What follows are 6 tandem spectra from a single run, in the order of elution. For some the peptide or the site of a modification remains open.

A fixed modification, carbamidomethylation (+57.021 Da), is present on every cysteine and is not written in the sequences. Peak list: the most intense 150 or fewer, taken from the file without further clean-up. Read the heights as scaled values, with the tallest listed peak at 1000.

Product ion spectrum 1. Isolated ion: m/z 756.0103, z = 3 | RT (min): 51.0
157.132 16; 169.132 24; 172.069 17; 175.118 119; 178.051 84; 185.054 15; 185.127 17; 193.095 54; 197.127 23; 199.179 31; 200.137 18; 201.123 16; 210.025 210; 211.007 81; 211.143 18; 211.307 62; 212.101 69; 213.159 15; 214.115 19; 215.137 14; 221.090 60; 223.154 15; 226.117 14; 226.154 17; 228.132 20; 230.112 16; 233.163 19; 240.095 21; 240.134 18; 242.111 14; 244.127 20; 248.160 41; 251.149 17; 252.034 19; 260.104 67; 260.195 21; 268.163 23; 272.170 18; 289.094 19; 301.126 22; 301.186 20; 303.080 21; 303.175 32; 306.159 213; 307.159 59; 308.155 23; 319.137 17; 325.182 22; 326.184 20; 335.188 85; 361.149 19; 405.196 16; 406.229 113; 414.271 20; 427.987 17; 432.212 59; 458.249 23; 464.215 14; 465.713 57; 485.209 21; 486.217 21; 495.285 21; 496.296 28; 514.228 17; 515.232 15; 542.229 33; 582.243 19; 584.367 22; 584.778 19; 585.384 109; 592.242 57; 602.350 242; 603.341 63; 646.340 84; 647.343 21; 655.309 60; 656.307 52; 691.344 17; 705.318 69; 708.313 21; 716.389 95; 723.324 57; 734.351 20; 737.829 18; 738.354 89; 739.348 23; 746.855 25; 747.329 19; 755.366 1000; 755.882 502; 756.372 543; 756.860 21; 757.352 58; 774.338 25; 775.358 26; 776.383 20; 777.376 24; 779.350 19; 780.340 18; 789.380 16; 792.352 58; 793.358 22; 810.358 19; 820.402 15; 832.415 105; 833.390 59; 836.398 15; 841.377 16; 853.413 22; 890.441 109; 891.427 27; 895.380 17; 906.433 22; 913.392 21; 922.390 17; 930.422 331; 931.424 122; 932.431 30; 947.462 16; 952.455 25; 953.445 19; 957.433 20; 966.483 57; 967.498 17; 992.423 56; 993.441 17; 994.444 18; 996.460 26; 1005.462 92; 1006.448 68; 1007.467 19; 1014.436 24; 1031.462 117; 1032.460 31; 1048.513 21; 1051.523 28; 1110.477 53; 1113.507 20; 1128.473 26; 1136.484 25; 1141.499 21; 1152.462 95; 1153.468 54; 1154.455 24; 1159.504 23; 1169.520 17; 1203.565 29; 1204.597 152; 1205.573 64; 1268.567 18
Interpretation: AFEHGITPIM[+15.9949]CCGETLEQR via the M+1 peak
ID confidence: 90%
Alternatives: n/a
Backbone bonds with an ion: 12 of 18; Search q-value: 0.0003
Peak labels: 175.118 is y1+, 303.175 is y2+, 432.212 is y3+, 485.209 is b4+, 542.229 is b5+, 646.340 is y5+, 647.343 is y5+ isotope, 655.309 is b6+, 656.307 is b6+ isotope, 738.354 is b7-H2O+, 832.415 is y7+, 853.413 is b8+, 966.483 is b9+, 992.423 is y8+, 1113.507 is b10+, 1152.462 is y9+, 1153.468 is y9+ isotope

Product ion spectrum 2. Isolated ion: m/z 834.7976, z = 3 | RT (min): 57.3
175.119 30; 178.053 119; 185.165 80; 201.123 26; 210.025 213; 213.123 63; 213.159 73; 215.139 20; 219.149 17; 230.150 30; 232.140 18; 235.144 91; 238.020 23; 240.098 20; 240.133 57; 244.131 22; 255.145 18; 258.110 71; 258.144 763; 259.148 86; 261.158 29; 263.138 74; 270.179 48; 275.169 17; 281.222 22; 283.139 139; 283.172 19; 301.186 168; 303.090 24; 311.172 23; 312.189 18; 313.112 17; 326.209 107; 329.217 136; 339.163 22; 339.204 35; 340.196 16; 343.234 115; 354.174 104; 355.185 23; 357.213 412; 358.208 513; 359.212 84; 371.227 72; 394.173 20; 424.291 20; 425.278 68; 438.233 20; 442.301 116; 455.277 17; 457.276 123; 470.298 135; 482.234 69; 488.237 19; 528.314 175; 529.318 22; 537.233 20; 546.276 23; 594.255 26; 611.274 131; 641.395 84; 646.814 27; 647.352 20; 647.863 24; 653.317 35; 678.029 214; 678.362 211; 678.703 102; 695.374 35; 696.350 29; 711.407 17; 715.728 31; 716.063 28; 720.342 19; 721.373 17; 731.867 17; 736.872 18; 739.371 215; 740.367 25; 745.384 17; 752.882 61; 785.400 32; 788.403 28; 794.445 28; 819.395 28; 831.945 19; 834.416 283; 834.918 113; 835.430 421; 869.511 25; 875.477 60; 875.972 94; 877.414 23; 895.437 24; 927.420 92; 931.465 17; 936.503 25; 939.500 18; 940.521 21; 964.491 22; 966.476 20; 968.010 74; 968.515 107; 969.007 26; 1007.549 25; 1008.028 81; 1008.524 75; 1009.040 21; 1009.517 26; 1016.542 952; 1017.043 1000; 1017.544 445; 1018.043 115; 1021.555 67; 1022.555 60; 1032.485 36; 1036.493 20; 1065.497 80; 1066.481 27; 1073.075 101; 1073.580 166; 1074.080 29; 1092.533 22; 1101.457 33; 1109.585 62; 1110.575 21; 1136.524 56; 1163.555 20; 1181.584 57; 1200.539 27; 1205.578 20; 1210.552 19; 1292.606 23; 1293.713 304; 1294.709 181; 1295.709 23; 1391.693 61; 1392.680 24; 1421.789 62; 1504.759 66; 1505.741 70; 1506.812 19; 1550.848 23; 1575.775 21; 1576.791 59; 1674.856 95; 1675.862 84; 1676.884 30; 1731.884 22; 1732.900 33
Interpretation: SGIVLPGQAQEKPQQAEVIAVGPGK via the M+1 peak
ID confidence: 99%
Alternatives: n/a
Backbone bonds with an ion: 15 of 24; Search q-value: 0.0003
Peak labels: 185.165 is int. IV-CO, 213.159 is int. IV, 230.150 is a3+, 240.098 is int. QE-H2O, 240.133 is b3-H2O+, 258.110 is int. QE, 258.144 is b3+, 259.148 is b3+ isotope, 270.179 is int. GIV, 283.139 is int. PGQ, 301.186 is y3+, 311.172 is int. VGPG, 329.217 is a4+, 339.204 is b4-H2O+, 340.196 is y4-H2O+, 354.174 is int. PQQ, 357.213 is b4+, 358.208 is y4+, 359.212 is y4+ isotope, 442.301 is a5+, 457.276 is y5+, 470.298 is b5+, 482.234 is int. PGQAQ, 528.314 is y6+, 529.318 is y6+ isotope, 611.274 is int. PGQAQE, 641.395 is y7+, 647.352 is y13++, 711.407 is y14++, 869.511 is y9+, 875.477 is y17++, 875.972 is y17++ isotope, 939.500 is y18++, 968.010 is y19++, 968.515 is y19++ isotope, 1007.549 is y20-H2O++, 1008.028 is y20-NH3++, 1008.524 is y20-NH3++ isotope, 1016.542 is y20++, 1017.043 is y20++ isotope, 1017.544 is y20++ 2nd isotope, 1018.043 is y20++ 3rd isotope, 1073.075 is y21++, 1073.580 is y21++ isotope, 1074.080 is y21++ 2nd isotope, 1293.713 is y13+, 1294.709 is y13+ isotope, 1295.709 is y13+ 2nd isotope, 1421.789 is y14+, 1550.848 is y15+, 1732.900 is y17-NH3+

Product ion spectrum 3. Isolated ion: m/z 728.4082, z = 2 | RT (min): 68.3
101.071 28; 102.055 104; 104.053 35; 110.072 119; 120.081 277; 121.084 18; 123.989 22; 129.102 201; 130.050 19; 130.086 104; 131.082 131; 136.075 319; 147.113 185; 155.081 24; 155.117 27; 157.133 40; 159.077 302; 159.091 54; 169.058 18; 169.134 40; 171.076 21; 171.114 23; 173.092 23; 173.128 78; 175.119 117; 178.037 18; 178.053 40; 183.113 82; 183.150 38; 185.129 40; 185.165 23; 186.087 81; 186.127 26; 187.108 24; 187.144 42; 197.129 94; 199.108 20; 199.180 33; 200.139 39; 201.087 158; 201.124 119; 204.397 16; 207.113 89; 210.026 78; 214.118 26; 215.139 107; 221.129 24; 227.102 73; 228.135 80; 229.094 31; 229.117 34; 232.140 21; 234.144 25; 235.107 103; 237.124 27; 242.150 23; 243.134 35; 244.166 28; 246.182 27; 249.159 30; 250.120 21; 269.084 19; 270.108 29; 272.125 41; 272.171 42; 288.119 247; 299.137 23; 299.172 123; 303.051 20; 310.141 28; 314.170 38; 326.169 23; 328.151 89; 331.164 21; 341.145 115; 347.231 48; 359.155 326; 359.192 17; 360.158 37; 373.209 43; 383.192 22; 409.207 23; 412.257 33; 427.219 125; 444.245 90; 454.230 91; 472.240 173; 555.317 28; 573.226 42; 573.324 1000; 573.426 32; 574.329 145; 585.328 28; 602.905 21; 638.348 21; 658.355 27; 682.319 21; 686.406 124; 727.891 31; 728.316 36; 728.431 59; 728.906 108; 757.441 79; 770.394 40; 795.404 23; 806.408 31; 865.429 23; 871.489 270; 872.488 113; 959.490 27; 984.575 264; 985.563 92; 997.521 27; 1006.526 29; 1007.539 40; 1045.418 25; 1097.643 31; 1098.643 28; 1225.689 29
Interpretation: SAEALINAIPETVK
ID confidence: 99%
Alternatives: n/a
Error: +2.6 ppm; Backbone bonds with an ion: 11 of 13; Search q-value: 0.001; Peptide ends: one end was not made by the enzyme
Peak labels: 102.055 is Imm-E, 129.102 is y1-H2O+, 130.086 is y1-NH3+, 131.082 is a2+, 147.113 is y1+, 157.133 is int. AL-CO, 159.077 is b2+, 173.092 is int. AE-CO, 173.128 is int. TV-CO, 183.113 is int. TV-H2O, 185.129 is int. AL, 186.087 is int. NA, 199.108 is int. PE-CO, 200.139 is int. IN-CO, 201.087 is int. AE, 201.124 is int. TV, 227.102 is int. PE, 228.135 is int. IN, 246.182 is y2+, 270.108 is b3-H2O+, 272.125 is int. AEA, 288.119 is b3+, 299.172 is int. INA, 310.141 is int. PET-H2O, 314.170 is int. EAL, 328.151 is int. PET, 331.164 is a4+, 341.145 is b4-H2O+, 347.231 is y3+, 359.155 is b4+, 360.158 is b4+ isotope, 412.257 is int. ALIN, 427.219 is int. PETV, 444.245 is a5+, 454.230 is b5-H2O+, 472.240 is b5+, 555.317 is y5-H2O+, 573.324 is y5+, 574.329 is y5+ isotope, 585.328 is b6+, 686.406 is y6+, 757.441 is y7+, 770.394 is b8+, 871.489 is y8+, 872.488 is y8+ isotope, 984.575 is y9+, 1097.643 is y10+, 1098.643 is y10+ isotope

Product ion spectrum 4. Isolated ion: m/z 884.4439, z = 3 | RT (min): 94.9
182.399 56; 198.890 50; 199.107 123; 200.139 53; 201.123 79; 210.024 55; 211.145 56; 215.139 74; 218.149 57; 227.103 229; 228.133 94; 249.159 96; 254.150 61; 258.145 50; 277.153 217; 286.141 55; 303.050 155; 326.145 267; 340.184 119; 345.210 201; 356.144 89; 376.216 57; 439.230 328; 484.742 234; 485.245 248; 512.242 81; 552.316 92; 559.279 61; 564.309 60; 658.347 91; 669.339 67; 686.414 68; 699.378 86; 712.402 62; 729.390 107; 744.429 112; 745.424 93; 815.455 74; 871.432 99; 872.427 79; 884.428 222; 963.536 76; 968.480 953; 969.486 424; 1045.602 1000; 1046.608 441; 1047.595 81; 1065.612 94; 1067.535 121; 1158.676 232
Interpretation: TLPEEVTQGTLEGDIVPGDITFYR via the M+1 peak
ID confidence: 70%
Alternatives: TLPEEVTQ[+0.9840]GTLEGDIVPGDITFYR 20%
The extra dalton could be deamidation or an isotope peak.
Peak labels under the best match: 215.139 is b2+, 254.150 is int. VPG, 340.184 is int. LPE, 356.144 is int. PEE, 484.742 is y8++, 485.245 is y3+, 669.339 is b6+, 699.378 is y5+, 871.432 is y7+, 968.480 is y8+, 969.486 is y8+ isotope, 1067.535 is y9+

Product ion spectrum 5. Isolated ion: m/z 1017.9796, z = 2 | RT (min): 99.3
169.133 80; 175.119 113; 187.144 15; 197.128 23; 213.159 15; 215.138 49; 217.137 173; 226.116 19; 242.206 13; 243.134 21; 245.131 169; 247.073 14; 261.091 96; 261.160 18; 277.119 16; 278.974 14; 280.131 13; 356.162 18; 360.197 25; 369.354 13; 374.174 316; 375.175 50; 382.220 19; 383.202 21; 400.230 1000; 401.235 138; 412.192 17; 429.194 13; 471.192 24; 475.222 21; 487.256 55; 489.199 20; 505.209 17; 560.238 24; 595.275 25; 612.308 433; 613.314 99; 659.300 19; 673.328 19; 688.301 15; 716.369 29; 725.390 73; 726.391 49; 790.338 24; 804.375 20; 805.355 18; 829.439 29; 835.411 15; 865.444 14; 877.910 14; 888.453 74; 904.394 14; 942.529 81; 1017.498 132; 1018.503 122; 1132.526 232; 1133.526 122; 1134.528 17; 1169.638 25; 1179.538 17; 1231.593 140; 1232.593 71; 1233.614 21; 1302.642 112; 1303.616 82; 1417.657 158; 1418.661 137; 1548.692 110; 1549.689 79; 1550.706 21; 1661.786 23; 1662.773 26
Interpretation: IMELM[+15.9949]DAVDSWIPDPQR via the M+3 peak
ID confidence: 85%
Alternatives: anything else 15%
Backbone bonds with an ion: 7 of 16; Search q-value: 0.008
Peak labels: 175.119 is y1+, 215.138 is int. EL-CO, 217.137 is a2+, 226.116 is int. PQ, 243.134 is int. EL, 245.131 is b2+, 261.091 is int. ME, 356.162 is b3-H2O+, 374.174 is b3+, 375.175 is b3+ isotope, 382.220 is y3-H2O+, 383.202 is y3-NH3+, 400.230 is y3+, 401.235 is y3+ isotope, 487.256 is b4+, 612.308 is y5+, 613.314 is y5+ isotope, 725.390 is y6+, 726.391 is y6+ isotope

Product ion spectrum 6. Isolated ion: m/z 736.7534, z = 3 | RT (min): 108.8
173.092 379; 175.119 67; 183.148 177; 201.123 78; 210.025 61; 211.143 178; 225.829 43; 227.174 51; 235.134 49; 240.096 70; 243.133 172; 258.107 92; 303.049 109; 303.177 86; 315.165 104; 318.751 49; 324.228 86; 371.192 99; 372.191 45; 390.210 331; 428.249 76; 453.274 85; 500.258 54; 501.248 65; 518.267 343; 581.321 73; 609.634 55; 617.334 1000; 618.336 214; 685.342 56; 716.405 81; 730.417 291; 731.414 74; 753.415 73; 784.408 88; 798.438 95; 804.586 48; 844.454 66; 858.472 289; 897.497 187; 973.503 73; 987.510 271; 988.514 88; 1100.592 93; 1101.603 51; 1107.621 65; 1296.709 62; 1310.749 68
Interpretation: LSNIQEVLPLLEQIVQSGAR via the M+1 peak
ID confidence: 99%
Alternatives: n/a
Backbone bonds with an ion: 15 of 19; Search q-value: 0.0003
Peak labels: 175.119 is y1+, 183.148 is int. LP-CO, 201.123 is b2+, 211.143 is int. LP, 227.174 is int. LL, 240.096 is int. QE-H2O, 243.133 is int. LE, 258.107 is int. QE, 303.177 is y3+, 315.165 is b3+, 324.228 is int. LPL, 371.192 is int. IQE, 372.191 is int. IQE isotope, 390.210 is y4+, 428.249 is b4+, 500.258 is y5-H2O+, 501.248 is y5-NH3+, 518.267 is y5+, 617.334 is y6+, 618.336 is y6+ isotope, 685.342 is b6+, 730.417 is y7+, 784.408 is b7+, 858.472 is y8+, 897.497 is b8+, 987.510 is y9+, 988.514 is y9+ isotope, 1100.592 is y10+, 1101.603 is y10+ isotope, 1107.621 is b10+, 1310.749 is y12+

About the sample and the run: Digestion enzyme: trypsin. Which instrument? Q Exactive HF.